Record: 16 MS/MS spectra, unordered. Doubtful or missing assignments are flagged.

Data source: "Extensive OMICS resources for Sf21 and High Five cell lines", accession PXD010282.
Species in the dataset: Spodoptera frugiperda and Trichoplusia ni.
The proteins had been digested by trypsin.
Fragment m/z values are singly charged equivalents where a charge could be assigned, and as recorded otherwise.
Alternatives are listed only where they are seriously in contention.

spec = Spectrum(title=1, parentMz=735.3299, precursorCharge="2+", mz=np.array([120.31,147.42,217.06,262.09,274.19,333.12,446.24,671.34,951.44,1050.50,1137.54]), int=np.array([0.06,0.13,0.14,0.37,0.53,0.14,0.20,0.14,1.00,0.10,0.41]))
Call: M[Oxidation]NASVSTTTN[Deamidated]GDVR
Reliability: very likely, 85%
Alternative assignments: none found
Calculated monoisotopic mass: 1468.6464 Da
Mass error: -0.8 ppm
Peak annotations:
| m/z | ion |
|---|---|
| 274.19 | y2 |
| 446.24 | y4 |
| 951.44 | y9 |
| 1050.50 | y10 |
| 1137.54 | y11 |
| 262.09 | b2 |
| 333.12 | b3 |

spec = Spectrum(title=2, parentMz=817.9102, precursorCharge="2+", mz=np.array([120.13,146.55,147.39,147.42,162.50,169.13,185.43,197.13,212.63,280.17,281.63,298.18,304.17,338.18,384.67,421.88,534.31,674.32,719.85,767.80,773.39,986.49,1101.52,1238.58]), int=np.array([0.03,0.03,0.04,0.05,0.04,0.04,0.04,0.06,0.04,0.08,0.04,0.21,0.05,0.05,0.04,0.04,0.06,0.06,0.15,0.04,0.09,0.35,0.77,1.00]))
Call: PVTVHN[Deamidated]NVVSGPEER
Reliability: very likely, 95%
Alternative assignments: none found
Calculated monoisotopic mass: 1633.8060 Da
Mass error: -0.1 ppm
Peak annotations:
| m/z | ion |
|---|---|
| 304.17 | y2 |
| 674.32 | y6 |
| 773.39 | y7 |
| 986.49 | y9 |
| 1101.52 | y10 |
| 1238.58 | y11 |
| 719.85 | y13++ |
| 197.13 | b2 |
| 298.18 | b3 |
| 534.31 | b5 |
| 280.17 | b3-H2O |
| 169.13 | a2 |

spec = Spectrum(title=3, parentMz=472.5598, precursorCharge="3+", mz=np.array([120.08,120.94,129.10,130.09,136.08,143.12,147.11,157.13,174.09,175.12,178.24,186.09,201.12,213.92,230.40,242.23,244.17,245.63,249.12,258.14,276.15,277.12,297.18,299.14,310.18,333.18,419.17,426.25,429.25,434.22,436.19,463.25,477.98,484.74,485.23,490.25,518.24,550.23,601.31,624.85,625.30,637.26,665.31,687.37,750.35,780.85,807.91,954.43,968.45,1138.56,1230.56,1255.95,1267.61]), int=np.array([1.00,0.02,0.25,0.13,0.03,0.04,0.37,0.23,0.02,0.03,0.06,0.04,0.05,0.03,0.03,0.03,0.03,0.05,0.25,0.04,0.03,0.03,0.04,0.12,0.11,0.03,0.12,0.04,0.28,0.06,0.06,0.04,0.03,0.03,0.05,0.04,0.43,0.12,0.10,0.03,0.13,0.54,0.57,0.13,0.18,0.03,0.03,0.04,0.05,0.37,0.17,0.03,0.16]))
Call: M[Oxidation]RDVFLSNC[Carbamidomethyl]EK at M+1
Reliability: very likely, 90%
Alternative assignments: none found
Calculated monoisotopic mass: 1413.6381 Da
Peak annotations:
| m/z | ion |
|---|---|
| 147.11 | y1 |
| 276.15 | y2 |
| 436.19 | y3 |
| 550.23 | y4 |
| 637.26 | y5 |
| 750.35 | y6 |
| 1267.61 | y10 |
| 419.17 | b3 |
| 518.24 | b4 |
| 665.31 | b5 |
| 490.25 | b8++ |
| 129.10 | y1-H2O |
| 130.09 | y1-NH3 |
| 258.14 | y2-H2O |
| 625.30 | y10-H2O++ |
| 601.31 | b5-CH4SO |
| 201.12 | int. LS |
| 120.08 | imm. F |

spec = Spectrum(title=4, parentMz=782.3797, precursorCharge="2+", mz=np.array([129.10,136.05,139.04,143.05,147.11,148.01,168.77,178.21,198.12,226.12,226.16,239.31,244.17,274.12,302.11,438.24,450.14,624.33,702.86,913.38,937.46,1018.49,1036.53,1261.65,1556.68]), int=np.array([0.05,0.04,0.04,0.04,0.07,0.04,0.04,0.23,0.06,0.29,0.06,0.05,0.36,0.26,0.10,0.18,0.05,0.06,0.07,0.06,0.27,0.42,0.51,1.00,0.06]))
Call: DWPQVNQAWGHPK at M+1
Reliability: near certain, 99%
Alternative assignments: none found
Calculated monoisotopic mass: 1561.7426 Da
Peak annotations:
| m/z | ion |
|---|---|
| 147.11 | y1 |
| 244.17 | y2 |
| 438.24 | y4 |
| 624.33 | y5 |
| 937.46 | y8 |
| 1036.53 | y9 |
| 1261.65 | y11 |
| 302.11 | b2 |
| 129.10 | y1-H2O |
| 226.16 | y2-H2O |
| 274.12 | a2 |
| 198.12 | int. PQ-CO |
| 226.12 | int. PQ |

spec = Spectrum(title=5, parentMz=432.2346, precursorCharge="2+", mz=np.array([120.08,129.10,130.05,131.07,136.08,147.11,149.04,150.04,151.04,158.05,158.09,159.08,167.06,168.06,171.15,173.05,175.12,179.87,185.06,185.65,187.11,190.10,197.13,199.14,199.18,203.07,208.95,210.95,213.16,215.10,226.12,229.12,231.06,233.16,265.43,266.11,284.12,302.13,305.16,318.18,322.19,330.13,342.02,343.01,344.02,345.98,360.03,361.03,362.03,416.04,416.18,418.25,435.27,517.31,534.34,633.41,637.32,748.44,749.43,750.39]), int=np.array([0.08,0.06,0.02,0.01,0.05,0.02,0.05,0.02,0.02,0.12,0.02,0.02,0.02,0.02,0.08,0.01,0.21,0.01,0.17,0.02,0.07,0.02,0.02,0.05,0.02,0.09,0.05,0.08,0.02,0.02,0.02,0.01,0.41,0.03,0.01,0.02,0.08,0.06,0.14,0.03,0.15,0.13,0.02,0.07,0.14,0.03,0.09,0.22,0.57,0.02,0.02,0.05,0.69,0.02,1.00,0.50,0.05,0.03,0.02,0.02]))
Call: DN[Deamidated]VVIFR
Reliability: near certain, 99%
Alternative assignments: none found
Calculated monoisotopic mass: 862.4549 Da
Mass error: -0.3 ppm
Peak annotations:
| m/z | ion |
|---|---|
| 175.12 | y1 |
| 322.19 | y2 |
| 435.27 | y3 |
| 534.34 | y4 |
| 633.41 | y5 |
| 748.44 | y6 |
| 231.06 | b2 |
| 330.13 | b3 |
| 158.09 | y1-NH3 |
| 305.16 | y2-NH3 |
| 418.25 | y3-NH3 |
| 517.31 | y4-NH3 |
| 203.07 | a2 |
| 302.13 | a3 |
| 171.15 | int. VV-CO |
| 187.11 | int. N[Deamidated]V-CO |
| 199.14 | int. VV |
| 213.16 | int. VI |
| 215.10 | int. N[Deamidated]V |
| 120.08 | imm. F |

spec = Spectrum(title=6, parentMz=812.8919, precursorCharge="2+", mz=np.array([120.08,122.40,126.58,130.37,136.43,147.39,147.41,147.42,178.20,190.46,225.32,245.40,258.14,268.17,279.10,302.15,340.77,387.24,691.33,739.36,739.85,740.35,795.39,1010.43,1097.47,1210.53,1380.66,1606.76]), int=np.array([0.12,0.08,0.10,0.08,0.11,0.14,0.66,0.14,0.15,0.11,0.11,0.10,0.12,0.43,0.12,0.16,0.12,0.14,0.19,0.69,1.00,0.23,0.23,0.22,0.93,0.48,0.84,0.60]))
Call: FPGLLSHQESMTQK plus a sodium ion in place of a proton (+21.982 Da), site not determined
Reliability: toss-up, 40%
Alternative assignments: none found
Peak annotations:
| m/z | ion |
|---|---|
| 1010.43 | y8 |
| 1097.47 | y9 |
| 1380.66 | y12 |
| 739.36 | y13++ |
| 302.15 | b3 |
| 258.14 | y2-NH3 |
| 268.17 | int. PGL |
| 120.08 | imm. F |
| 739.85 | y13++ iso1 |

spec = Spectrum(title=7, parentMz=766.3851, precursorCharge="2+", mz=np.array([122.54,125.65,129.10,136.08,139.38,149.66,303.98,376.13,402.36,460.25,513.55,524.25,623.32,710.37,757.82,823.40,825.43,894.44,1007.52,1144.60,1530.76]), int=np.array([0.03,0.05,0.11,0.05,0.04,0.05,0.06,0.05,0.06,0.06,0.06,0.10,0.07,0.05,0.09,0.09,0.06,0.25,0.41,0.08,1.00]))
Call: DGLTHLANYLNSGR at M+1
Reliability: very likely, 90%
Alternative assignments: none found
Calculated monoisotopic mass: 1529.7587 Da
Peak annotations:
| m/z | ion |
|---|---|
| 823.40 | y7 |
| 894.44 | y8 |
| 1007.52 | y9 |
| 1144.60 | y10 |
| 623.32 | y11++ |
| 524.25 | b5 |
| 1530.76 | precursor |
| 136.08 | imm. Y |

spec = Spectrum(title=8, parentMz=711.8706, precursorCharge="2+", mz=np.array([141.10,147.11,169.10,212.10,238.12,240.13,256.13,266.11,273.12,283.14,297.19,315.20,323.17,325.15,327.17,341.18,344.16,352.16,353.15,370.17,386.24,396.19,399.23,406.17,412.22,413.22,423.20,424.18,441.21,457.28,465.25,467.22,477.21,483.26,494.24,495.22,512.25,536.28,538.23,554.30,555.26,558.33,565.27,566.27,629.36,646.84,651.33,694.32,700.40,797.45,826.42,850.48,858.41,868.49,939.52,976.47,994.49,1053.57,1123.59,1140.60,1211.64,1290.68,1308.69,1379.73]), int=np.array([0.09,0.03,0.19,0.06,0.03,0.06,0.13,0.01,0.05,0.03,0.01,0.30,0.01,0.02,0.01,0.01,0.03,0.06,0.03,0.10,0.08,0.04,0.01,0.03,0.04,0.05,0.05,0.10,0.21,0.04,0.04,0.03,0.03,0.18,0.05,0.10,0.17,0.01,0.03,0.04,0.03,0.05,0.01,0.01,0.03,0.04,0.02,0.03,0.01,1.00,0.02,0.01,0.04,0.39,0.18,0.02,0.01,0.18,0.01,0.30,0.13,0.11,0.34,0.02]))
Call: [Carbamyl]-APASNAAPAATAAPAK
Reliability: likely, 80%
Alternative assignments: none found
Peak annotations:
| m/z | ion |
|---|---|
| 147.11 | y1 |
| 315.20 | y3 |
| 386.24 | y4 |
| 457.28 | y5 |
| 558.33 | y6 |
| 629.36 | y7 |
| 700.40 | y8 |
| 797.45 | y9 |
| 399.23 | y9++ |
| 868.49 | y10 |
| 939.52 | y11 |
| 1053.57 | y12 |
| 1140.60 | y13 |
| 1211.64 | y14 |
| 1308.69 | y15 |
| 212.10 | b2 |
| 283.14 | b3 |
| 370.17 | b4 |
| 297.19 | y3-H2O |
| 850.48 | y10-H2O |
| 1123.59 | y13-NH3 |
| 1290.68 | y15-H2O |
| 352.16 | b4-H2O |
| 538.23 | b6-NH3 |
| 141.10 | int. PA-CO |
| 169.10 | int. PA |
| 238.12 | int. PAS-H2O |
| 240.13 | int. AAP |
| 256.13 | int. PAS |
| 273.12 | int. ASN |
| 341.18 | int. PAAT |
| 344.16 | int. ASNA |
| 412.22 | int. PAATA |
| 441.21 | int. PASNA |
| 483.26 | int. PAATAA |
| 512.25 | int. PASNAA |

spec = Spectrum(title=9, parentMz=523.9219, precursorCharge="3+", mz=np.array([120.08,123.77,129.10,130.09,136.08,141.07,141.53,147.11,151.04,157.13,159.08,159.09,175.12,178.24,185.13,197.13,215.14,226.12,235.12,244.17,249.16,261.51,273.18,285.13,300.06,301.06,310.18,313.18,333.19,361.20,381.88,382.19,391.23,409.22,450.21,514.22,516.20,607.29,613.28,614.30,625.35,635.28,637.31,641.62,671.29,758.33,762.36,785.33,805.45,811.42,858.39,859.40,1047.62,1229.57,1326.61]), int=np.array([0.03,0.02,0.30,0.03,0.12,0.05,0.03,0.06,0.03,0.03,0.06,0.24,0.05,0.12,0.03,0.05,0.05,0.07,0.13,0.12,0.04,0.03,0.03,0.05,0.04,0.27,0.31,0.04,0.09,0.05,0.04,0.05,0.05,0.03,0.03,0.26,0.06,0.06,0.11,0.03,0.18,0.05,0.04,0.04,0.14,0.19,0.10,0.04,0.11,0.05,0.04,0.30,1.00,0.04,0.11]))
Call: KNPTDSDWPHFPK at M+1
Reliability: near certain, 99%
Alternative assignments: none found
Calculated monoisotopic mass: 1567.7419 Da
Peak annotations:
| m/z | ion |
|---|---|
| 147.11 | y1 |
| 244.17 | y2 |
| 391.23 | y3 |
| 625.35 | y5 |
| 313.18 | y5++ |
| 811.42 | y6 |
| 1229.57 | y10 |
| 1326.61 | y11 |
| 758.33 | b7 |
| 129.10 | y1-H2O |
| 130.09 | y1-NH3 |
| 226.12 | b2-NH3 |
| 382.19 | int. PHF |
| 516.20 | int. PTDSD |
| 120.08 | imm. F |
| 159.09 | imm. W |

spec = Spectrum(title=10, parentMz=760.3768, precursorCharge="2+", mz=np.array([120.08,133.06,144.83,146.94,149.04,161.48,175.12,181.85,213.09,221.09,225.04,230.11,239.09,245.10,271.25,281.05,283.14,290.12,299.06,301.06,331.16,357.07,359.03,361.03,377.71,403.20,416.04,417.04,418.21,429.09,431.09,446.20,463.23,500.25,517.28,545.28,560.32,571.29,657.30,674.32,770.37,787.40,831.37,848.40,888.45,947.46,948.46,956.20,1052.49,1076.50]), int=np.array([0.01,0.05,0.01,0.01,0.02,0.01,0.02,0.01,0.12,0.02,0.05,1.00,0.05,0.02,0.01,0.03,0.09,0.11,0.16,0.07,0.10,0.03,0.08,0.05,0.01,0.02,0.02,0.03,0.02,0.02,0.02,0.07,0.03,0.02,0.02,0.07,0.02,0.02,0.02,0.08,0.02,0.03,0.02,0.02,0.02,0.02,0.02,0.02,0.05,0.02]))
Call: TGMLPANYVELTPN
Reliability: near certain, 99%
Alternative assignments: none found
Calculated monoisotopic mass: 1518.7388 Da
Mass error: +0.1 ppm
Peak annotations:
| m/z | ion |
|---|---|
| 133.06 | y1 |
| 230.11 | y2 |
| 331.16 | y3 |
| 290.12 | b3 |
| 403.20 | b4 |
| 500.25 | b5 |
| 571.29 | b6 |
| 848.40 | b8 |
| 947.46 | b9 |
| 1076.50 | b10 |
| 213.09 | y2-NH3 |
| 831.37 | b8-NH3 |
| 283.14 | int. PAN |
| 446.20 | int. PANY |
| 545.28 | int. PANYV |
| 674.32 | int. PANYVE |
| 948.46 | b9 iso1 |

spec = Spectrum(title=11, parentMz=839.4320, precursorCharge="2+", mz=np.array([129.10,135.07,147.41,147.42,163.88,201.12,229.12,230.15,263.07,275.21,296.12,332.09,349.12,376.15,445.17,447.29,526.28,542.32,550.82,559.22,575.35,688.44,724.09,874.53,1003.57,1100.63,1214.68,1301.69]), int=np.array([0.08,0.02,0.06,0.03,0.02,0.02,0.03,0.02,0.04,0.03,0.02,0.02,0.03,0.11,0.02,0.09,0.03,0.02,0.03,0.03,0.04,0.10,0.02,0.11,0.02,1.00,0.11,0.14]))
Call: LDM[Oxidation]SNPESVLQATKK at M+1
Reliability: near certain, 99%
Alternative assignments: none found
Calculated monoisotopic mass: 1675.8451 Da
Peak annotations:
| m/z | ion |
|---|---|
| 275.21 | y2 |
| 447.29 | y4 |
| 575.35 | y5 |
| 688.44 | y6 |
| 874.53 | y8 |
| 1003.57 | y9 |
| 1100.63 | y10 |
| 550.82 | y10++ |
| 1214.68 | y11 |
| 1301.69 | y12 |
| 229.12 | b2 |
| 376.15 | b3 |
| 129.10 | y1-H2O |
| 445.17 | b4-H2O |
| 559.22 | b5-H2O |
| 201.12 | a2 |
| 230.15 | int. TK |
| 263.07 | int. DM[Oxidation] |
| 349.12 | int. M[Oxidation]SN |
| 526.28 | int. PESVL |

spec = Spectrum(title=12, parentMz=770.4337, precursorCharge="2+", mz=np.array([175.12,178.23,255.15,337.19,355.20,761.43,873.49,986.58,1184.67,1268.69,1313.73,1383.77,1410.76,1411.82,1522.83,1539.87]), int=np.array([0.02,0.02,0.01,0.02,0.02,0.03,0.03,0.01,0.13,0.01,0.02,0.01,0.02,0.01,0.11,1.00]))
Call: KPELRSPSTAPSLR at M+1
Reliability: likely, 65%
Alternative assignments: none found
Peak annotations:
| m/z | ion |
|---|---|
| 175.12 | y1 |
| 1184.67 | y11 |
| 1313.73 | y12 |
| 1410.76 | y13 |
| 355.20 | b3 |
| 337.19 | b3-H2O |
| 761.43 | precursor-NH3++ |

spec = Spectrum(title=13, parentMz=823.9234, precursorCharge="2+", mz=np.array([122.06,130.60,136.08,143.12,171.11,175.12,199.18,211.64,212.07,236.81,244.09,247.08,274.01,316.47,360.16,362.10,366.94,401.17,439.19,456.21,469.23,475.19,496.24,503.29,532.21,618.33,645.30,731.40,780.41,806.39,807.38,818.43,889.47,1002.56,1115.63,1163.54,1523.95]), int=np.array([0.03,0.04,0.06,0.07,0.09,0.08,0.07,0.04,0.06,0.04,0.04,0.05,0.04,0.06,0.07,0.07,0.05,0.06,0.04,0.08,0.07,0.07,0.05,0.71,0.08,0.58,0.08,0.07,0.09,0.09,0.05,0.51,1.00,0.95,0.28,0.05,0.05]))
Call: GLDDMLLASIN[Deamidated]SQIR
Reliability: near certain, 98%
Alternative assignments: none found
Calculated monoisotopic mass: 1645.8345 Da
Mass error: -1.4 ppm
Peak annotations:
| m/z | ion |
|---|---|
| 175.12 | y1 |
| 503.29 | y4 |
| 618.33 | y5 |
| 731.40 | y6 |
| 818.43 | y7 |
| 889.47 | y8 |
| 1002.56 | y9 |
| 1115.63 | y10 |
| 171.11 | b2 |
| 401.17 | b4 |
| 532.21 | b5 |
| 645.30 | b6 |
| 143.12 | a2 |
| 247.08 | int. DM |
| 360.16 | int. DML |
| 362.10 | int. DDM |
| 475.19 | int. LDDM |

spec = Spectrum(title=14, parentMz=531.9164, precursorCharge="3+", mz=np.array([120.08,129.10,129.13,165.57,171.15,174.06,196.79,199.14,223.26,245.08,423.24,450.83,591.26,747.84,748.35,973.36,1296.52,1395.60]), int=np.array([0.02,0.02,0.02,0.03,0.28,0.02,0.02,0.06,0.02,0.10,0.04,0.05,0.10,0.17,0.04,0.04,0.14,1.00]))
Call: VVVDNFASAMDFTR, carrying a sodium ion in place of a proton (+21.982 Da) at an undetermined site
Reliability: toss-up, 40%
Alternative assignments: none found
Peak annotations:
| m/z | ion |
|---|---|
| 423.24 | y3 |
| 591.26 | y10++ |
| 1296.52 | y11 |
| 1395.60 | y12 |
| 747.84 | y13++ |
| 199.14 | b2 |
| 171.15 | a2 |
| 120.08 | imm. F |

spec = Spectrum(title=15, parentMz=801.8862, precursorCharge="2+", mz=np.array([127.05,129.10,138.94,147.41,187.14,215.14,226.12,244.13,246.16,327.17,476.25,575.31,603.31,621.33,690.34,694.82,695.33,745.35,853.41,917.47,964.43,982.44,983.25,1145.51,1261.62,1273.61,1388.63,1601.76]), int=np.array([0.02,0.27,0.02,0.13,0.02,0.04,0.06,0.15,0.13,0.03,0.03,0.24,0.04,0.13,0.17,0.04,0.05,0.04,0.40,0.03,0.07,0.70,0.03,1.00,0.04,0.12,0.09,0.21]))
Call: LTDKYEYDVTEAR
Reliability: near certain, 99%
Alternative assignments: none found
Calculated monoisotopic mass: 1601.7573 Da
Mass error: +0.3 ppm
Peak annotations:
| m/z | ion |
|---|---|
| 246.16 | y2 |
| 476.25 | y4 |
| 575.31 | y5 |
| 690.34 | y6 |
| 853.41 | y7 |
| 982.44 | y8 |
| 1145.51 | y9 |
| 1273.61 | y10 |
| 1388.63 | y11 |
| 694.82 | y11++ |
| 745.35 | y12++ |
| 215.14 | b2 |
| 621.33 | b5 |
| 964.43 | y8-H2O |
| 603.31 | b5-H2O |
| 187.14 | a2 |
| 244.13 | int. DK |

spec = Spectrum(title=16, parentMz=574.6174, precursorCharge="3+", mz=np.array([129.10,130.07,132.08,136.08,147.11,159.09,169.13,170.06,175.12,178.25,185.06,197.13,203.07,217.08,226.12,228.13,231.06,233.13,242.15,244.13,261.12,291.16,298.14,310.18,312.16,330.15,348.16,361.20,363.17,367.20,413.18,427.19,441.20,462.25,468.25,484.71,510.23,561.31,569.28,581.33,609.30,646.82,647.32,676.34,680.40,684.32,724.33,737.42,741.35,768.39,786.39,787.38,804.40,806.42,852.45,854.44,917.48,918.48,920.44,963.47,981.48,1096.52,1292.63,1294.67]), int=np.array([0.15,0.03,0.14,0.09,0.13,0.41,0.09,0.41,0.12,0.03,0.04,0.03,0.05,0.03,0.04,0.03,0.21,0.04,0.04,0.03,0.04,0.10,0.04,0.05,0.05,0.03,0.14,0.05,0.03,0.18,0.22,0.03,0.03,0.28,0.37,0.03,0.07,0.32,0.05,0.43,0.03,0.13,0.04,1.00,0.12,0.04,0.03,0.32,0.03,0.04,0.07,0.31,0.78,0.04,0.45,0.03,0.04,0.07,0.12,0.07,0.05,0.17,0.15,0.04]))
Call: WDKPVDEN[Deamidated]GVLTGYK
Reliability: near certain, 99%
Alternative assignments: none found
Calculated monoisotopic mass: 1720.8308 Da
Mass error: -0.3 ppm
Peak annotations:
| m/z | ion |
|---|---|
| 147.11 | y1 |
| 310.18 | y2 |
| 367.20 | y3 |
| 468.25 | y4 |
| 581.33 | y5 |
| 680.40 | y6 |
| 737.42 | y7 |
| 852.45 | y8 |
| 1096.52 | y10 |
| 1292.63 | y12 |
| 646.82 | y12++ |
| 768.39 | y14++ |
| 741.35 | b6 |
| 129.10 | y1-H2O |
| 963.47 | y9-H2O |
| 413.18 | b3-NH3 |
| 510.23 | b4-NH3 |
| 609.30 | b5-NH3 |
| 724.33 | b6-NH3 |
| 427.19 | b7-NH3++ |
| 484.71 | b8-NH3++ |
| 169.13 | int. PV-CO |
| 197.13 | int. PV |
| 244.13 | int. DK |
| 312.16 | int. PVD |
| 441.20 | int. PVDE |
| 136.08 | imm. Y |
| 159.09 | imm. W |